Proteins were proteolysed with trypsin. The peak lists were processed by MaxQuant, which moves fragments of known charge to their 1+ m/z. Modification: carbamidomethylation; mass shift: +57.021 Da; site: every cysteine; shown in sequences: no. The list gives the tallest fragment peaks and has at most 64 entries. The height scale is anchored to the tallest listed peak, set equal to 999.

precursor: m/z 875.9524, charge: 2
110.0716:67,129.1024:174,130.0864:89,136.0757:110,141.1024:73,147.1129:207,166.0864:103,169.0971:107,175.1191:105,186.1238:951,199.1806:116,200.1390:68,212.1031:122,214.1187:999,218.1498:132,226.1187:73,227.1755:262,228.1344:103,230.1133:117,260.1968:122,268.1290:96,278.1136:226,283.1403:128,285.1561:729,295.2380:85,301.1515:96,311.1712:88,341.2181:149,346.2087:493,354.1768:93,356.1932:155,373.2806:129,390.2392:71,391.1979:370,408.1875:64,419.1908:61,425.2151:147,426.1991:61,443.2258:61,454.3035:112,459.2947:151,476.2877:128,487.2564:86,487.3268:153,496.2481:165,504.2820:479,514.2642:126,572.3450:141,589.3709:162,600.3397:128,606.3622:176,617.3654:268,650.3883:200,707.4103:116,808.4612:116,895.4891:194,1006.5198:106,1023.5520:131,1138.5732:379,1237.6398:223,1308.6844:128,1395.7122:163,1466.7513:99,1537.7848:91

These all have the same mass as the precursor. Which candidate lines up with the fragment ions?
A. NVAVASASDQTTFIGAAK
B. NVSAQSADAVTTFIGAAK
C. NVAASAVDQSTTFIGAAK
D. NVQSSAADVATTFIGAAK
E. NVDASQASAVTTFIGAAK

Answer: C

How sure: 99%
Identified fragments: y1-H2O 129.1024, y1-NH3 130.0864, y1 147.1129, a2 186.1238, y2-H2O 200.1390, internal AAS-H2O 212.1031, b2 214.1187, y2 218.1498, internal AAS 230.1133, b3-NH3 268.1290, b3 285.1561, internal AASA 301.1515, y4 346.2087, b4 356.1932, b5-H2O 425.2151, b5-NH3 426.1991, b5 443.2258, y5 459.2947, b6-H2O 496.2481, b6 514.2642, y6 606.3622, y7 707.4103, y8 808.4612, y9 895.4891, y10-NH3 1006.5198, y10 1023.5520, y11 1138.5732, y12 1237.6398, y13 1308.6844, y14 1395.7122, y15 1466.7513, y16 1537.7848